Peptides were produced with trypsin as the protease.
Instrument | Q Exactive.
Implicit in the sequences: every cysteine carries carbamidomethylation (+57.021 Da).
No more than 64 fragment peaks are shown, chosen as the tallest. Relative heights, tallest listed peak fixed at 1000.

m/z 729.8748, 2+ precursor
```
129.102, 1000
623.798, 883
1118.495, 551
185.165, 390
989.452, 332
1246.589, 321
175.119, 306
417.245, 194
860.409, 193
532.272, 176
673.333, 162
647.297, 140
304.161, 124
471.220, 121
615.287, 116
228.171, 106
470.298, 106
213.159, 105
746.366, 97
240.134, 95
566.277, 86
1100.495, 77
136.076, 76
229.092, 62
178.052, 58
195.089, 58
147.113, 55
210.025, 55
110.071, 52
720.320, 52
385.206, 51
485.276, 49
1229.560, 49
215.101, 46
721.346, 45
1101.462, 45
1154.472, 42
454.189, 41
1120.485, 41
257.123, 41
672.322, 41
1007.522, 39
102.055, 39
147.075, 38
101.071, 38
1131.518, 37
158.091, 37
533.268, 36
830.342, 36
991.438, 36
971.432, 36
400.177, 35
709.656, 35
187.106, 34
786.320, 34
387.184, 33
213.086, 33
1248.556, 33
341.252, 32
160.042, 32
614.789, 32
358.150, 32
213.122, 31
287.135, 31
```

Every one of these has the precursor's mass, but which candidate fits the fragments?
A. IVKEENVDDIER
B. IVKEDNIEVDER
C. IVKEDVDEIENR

The answer is A, IVKEENVDDIER. Matched ions (b and y): 15 for A, 11 for B and 9 for C.

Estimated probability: 99%
Explained peaks:
y1: 175.119
y2: 304.161
y3: 417.245
y4: 532.272
y5: 647.297
y6: 746.366
y7: 860.409
y8: 989.452
y9: 1118.495
y10: 1246.589
y10(2+): 623.798
y11(2+): 673.333
b2: 213.159
b3: 341.252
b4: 470.298
y1-NH3: 158.091
y2-NH3: 287.135
y9-NH3: 1101.462
y10-NH3: 1229.560
y10-H2O(2+): 614.789
y10-NH3(2+): 615.287
a2: 185.165
internal VD-CO: 187.106
internal VD: 215.101
internal VK: 228.171
internal KEE: 387.184
imm E: 102.055